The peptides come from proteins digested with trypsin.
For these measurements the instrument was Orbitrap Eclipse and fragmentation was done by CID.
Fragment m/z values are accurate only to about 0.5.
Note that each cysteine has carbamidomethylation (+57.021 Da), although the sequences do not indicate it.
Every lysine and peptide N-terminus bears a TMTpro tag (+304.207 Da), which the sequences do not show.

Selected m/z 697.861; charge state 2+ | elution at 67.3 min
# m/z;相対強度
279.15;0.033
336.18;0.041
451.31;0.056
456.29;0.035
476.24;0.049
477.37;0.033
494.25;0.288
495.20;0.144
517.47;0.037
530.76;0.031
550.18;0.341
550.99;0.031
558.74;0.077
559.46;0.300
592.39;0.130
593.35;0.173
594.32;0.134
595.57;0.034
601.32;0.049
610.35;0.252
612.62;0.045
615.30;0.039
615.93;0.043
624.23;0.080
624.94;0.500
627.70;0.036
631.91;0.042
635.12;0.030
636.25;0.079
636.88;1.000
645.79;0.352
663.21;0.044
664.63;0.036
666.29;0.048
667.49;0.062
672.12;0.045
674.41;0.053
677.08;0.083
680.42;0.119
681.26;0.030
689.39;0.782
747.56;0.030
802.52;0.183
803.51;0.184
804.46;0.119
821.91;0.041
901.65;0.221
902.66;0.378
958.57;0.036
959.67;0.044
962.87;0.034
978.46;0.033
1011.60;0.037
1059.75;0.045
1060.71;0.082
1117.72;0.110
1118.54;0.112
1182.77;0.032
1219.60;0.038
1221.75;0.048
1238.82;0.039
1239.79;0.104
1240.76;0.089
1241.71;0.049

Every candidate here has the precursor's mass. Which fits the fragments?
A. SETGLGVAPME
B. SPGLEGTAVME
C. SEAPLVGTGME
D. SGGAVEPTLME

Chosen: C (SEAPLVGTGME). b and y ions with a match: 1 for A, 2 for B, 11 for C and 2 for D.

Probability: 99%
Matched peaks: {"y2": 279.15, "y3": 336.18, "y5-18": 476.24, "y5": 494.25, "b3": 592.39, "y6": 593.35, "b5": 802.52, "y8": 803.51, "y8 iso1": 804.46, "b6": 901.65, "b7": 958.57, "b8": 1059.75}